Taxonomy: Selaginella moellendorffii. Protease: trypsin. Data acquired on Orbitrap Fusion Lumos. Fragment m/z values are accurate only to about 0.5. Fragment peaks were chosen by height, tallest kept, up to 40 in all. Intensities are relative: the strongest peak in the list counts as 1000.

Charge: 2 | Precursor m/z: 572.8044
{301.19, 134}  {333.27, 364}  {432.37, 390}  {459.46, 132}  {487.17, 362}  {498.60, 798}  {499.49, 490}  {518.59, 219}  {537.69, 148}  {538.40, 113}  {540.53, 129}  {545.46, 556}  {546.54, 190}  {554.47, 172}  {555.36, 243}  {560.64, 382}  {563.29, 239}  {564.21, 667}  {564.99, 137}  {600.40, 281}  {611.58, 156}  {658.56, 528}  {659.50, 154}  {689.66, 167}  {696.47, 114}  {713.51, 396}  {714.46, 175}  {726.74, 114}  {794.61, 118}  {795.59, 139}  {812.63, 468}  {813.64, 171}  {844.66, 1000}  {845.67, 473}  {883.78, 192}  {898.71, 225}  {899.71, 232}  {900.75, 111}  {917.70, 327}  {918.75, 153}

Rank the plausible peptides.
#1 DGQWLLVADK - 99%

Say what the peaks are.
b3 = 301.19, y3 = 333.27, y4 = 432.37, y8 2+ or b4 = 487.17, y5 = 545.46, y5 isotope = 546.54, parent-H2O 2+ = 564.21, b5 = 600.40, y6 = 658.56, y6 isotope = 659.50, b6-NH3 = 696.47, b6 = 713.51, b6 isotope = 714.46, b7-H2O = 794.61, b7-NH3 = 795.59, b7 = 812.63, b7 isotope = 813.64, y7 = 844.66, y7 isotope = 845.67

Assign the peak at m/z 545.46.
m/z 545.46 corresponds to y5, i.e. the last 5 residues (LVADK), charge 1+.

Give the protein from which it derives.
tRNA (guanine-N(7)-)-methyltransferase non-catalytic subunit (SELMODRAFT_405317, D8QWY8), residues 136 to 145; number of other genes with the same peptide: 1.

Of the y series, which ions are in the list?
y3, y4, y5, y6 and y7.

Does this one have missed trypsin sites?
None.